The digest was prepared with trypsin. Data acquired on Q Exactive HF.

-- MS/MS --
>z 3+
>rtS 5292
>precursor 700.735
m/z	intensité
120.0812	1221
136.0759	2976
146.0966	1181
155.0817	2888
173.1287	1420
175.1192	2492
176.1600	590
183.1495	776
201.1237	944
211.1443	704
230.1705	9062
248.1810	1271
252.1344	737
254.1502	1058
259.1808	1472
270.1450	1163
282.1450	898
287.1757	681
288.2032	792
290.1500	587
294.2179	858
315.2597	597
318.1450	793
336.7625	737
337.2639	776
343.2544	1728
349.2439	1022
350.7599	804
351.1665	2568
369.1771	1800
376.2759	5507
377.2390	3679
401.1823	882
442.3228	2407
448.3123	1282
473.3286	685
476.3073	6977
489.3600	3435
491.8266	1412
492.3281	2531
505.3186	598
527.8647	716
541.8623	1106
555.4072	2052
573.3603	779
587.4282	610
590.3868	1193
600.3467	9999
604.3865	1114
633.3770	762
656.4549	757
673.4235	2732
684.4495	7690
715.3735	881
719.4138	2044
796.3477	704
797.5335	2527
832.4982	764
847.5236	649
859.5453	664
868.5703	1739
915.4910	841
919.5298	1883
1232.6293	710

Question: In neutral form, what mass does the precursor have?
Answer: Mass (neutral) 2099.183 Da, computed as (m/z − 1.00728) × 3.

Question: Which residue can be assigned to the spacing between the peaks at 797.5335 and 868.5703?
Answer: The interval measures 71.0368 and matches alanine (A), residue mass 71.0371.

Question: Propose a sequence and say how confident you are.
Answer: [TMT6plex]-LVIEIAPGYTVDPSQLR
Confidence: near certain
Also possible: none in contention

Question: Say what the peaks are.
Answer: imm(Y) = 136.0759, y1 = 175.1192, intact tag = 230.1705, y2 = 288.2032, a1 = 315.2597, PGY internal = 318.1450, b1 = 343.2544, b2 = 442.3228, b3 = 555.4072, y5 = 600.3467, a4 = 656.4549, b4 = 684.4495, y6 = 715.3735, b5 = 797.5335, b6 = 868.5703, y8 = 915.4910, y11 = 1232.6293

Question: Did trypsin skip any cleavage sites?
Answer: No missed cleavages.

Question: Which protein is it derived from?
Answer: N-acetylmuramoyl-L-alanine amidase (Synpcc7942_2360, Q31KM9), residues 98 to 114; it is shared, with other genes numbering 1.

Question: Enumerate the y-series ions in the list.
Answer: y1, y2, y5, y6, y8 and y11.

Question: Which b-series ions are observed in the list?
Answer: b1, b2, b3, b4, b5 and b6.